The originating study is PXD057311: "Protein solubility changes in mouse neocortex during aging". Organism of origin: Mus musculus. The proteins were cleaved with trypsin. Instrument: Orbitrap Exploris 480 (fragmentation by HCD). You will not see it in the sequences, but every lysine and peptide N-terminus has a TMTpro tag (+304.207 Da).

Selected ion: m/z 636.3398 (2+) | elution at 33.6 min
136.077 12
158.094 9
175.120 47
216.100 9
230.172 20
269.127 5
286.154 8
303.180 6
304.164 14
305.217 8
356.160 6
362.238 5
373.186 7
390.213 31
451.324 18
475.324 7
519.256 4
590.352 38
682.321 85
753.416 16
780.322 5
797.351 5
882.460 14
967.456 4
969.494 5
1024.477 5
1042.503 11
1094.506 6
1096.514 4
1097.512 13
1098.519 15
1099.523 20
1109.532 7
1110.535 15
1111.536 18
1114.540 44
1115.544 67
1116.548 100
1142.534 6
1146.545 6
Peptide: GLDYESQR
Probability: 99%
Could also be: none
Mods: only the fixed ones
Elemental formula: C48[13C]7H87N13[15N]2O19
Calculated mass: 1270.6478 Da
Intensity explained: 44%
Bonds covered: 7 of 7
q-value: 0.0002
Protein match: Golgb1 protein (Golgb1, B2RWW2)
Location: 782-789
Organism: Mus musculus
Measured neutral mass: 1270.665 Da
Ion assignments:
| m/z | ion |
|---|---|
| 136.08 | Imm-Y |
| 158.09 | y1-NH3 |
| 175.12 | y1 |
| 216.10 | int(SQ) |
| 286.15 | y2-NH3 |
| 303.18 | y2 |
| 305.22 | whole tag |
| 362.24 | b1 |
| 373.19 | y3-NH3 |
| 390.21 | y3 |
| 475.32 | b2 |
| 519.26 | y4 |
| 590.35 | b3 |
| 682.32 | y5 |
| 753.42 | b4 |
| 780.32 | y6-NH3 |
| 797.35 | y6 |
| 882.46 | b5 |
| 969.49 | b6 |